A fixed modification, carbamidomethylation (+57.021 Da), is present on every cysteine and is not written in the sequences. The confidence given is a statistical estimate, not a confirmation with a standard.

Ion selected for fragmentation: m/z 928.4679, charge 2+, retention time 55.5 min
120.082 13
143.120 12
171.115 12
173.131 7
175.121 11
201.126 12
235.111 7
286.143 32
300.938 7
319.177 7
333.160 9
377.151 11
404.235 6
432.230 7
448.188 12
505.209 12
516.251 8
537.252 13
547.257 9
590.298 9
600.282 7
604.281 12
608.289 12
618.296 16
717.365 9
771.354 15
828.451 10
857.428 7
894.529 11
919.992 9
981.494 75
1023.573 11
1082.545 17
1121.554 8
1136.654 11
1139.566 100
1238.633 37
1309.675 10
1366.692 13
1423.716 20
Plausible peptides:
- GIDFGGAVGTPIYASMSGR [high, 99%]
Chemical formula: C81H126N22O26S
Calculated mass: 1854.8934 Da
Bonds covered: 14 of 18
Protein match: Peptidoglycan DD-metalloendopeptidase family protein (RAK27_03145, A0AAW9JQR9)
Position in protein: 316-334
Neutral mass: 1854.921 Da
Fragment matches:
imm F	120.082
a(2)	143.120
b(2)	171.115
y(1)	175.121
int YA	235.111
b(3)	286.143
y(3)	319.177
int FGGA	333.160
int DFGG	377.151
y(5)	537.252
b(6)	547.257
a(7)	590.298
b(7)-H2O	600.282
y(6)	608.289
b(7)	618.296
b(8)	717.365
y(7)	771.354
b(10)-H2O	857.428
y(9)	981.494
y(10)	1082.545
y(11)-H2O	1121.554
y(11)	1139.566
y(12)	1238.633
y(13)	1309.675
y(14)	1366.692
y(15)	1423.716

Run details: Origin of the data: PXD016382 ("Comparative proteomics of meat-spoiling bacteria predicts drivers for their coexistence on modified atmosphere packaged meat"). Sample conditions: material: bacterial cells; medium: meat simulation medium; time: exponential growth phase. Proteolysis: trypsin. Acquisition details: instrument Q Exactive HF-X, fragmentation HCD.